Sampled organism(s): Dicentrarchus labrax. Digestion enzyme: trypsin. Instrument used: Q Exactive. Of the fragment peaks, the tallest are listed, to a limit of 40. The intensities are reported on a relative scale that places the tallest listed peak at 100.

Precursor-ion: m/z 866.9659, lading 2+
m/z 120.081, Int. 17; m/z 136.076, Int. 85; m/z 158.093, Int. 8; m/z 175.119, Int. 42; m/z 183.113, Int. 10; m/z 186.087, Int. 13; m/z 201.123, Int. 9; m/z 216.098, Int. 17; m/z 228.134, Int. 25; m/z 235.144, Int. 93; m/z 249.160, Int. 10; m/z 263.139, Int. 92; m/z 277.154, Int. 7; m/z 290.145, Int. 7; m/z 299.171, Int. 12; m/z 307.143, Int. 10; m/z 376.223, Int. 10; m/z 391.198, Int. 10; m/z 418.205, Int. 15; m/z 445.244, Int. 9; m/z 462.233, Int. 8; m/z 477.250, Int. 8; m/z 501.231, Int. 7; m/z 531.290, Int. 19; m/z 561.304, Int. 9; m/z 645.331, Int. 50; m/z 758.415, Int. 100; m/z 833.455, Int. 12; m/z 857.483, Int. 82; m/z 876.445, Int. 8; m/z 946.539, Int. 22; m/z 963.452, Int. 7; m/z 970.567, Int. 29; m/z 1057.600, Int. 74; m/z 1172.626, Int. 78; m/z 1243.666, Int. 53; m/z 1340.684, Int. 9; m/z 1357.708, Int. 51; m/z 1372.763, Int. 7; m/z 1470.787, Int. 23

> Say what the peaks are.
  136.076 Y immonium
  158.093 y1-NH3
  175.119 y1
  183.113 internal-SL-H2O
  186.087 internal-NA
  201.123 internal-SL
  228.134 internal-LN
  235.144 a2
  249.160 internal-YL-CO
  263.139 b2
  277.154 internal-YL
  290.145 y2
  299.171 internal-LNA
  376.223 b3
  391.198 internal-YLN
  418.205 y3
  462.233 internal-YLNA
  531.290 y4
  561.304 b5
  645.331 y5
  758.415 y6
  857.483 y7
  876.445 b8
  970.567 y8
  1057.600 y9
  1172.626 y10
  1243.666 y11
  1340.684 y12-NH3
  1357.708 y12
  1470.787 y13

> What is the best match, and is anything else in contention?
VYLNADSLVLNLQDR - secure
Probable second peptide in the scan: SQFGANAILGVSLAVC(cam)K, 2+, precursor 867.96. Ions: b2 216.098, y2 307.143, y4 477.250, y8 833.455, y9 946.539, y14 1372.763